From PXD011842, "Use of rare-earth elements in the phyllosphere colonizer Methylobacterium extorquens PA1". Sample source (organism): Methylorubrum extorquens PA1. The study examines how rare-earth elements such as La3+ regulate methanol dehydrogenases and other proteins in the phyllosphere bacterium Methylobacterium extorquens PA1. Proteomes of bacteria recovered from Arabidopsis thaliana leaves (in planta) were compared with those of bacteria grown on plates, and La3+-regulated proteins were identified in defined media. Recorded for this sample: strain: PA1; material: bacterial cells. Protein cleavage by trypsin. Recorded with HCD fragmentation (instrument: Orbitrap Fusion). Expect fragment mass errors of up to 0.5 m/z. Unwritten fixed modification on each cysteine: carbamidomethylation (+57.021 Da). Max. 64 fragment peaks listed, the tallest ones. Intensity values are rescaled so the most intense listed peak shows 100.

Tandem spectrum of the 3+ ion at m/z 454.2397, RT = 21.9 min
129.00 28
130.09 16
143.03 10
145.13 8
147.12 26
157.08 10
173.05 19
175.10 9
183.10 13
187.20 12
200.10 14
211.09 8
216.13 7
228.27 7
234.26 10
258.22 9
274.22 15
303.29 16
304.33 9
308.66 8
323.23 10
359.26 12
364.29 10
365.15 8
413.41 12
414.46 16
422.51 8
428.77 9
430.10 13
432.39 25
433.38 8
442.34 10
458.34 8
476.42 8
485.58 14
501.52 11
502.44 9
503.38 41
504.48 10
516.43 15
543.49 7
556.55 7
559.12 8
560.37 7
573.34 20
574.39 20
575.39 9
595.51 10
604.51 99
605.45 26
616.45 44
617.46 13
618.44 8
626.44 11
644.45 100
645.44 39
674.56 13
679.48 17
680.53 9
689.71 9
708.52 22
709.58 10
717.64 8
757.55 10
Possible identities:
* ERETGAITAEGVK - 99%
Mods: none; Chemical formula: C56H97N17O22; Calculated monoisotopic mass: 1359.6994 Da; Precursor error: -1.6 ppm; Cleavages seen: 9 of 12; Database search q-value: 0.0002; Neutral mass: 1359.697 Da; Order not shown by the fragments: R2-T4, G11-V12
Peak labels: 147.12 -> y1; 228.27 -> y2-18; 258.22 -> a2; 303.29 -> y3; 359.26 -> y7^2; 430.10 -> b8^2; 432.39 -> y4; 433.38 -> y4 isotope; 503.38 -> y5; 504.48 -> y5 isotope; 516.43 -> b4; 573.34 -> b5; 604.51 -> y6; 605.45 -> y6 isotope; 616.45 -> y12^2; 626.44 -> b6-18; 644.45 -> b6; 645.44 -> b6 isotope; 717.64 -> y7; 757.55 -> b7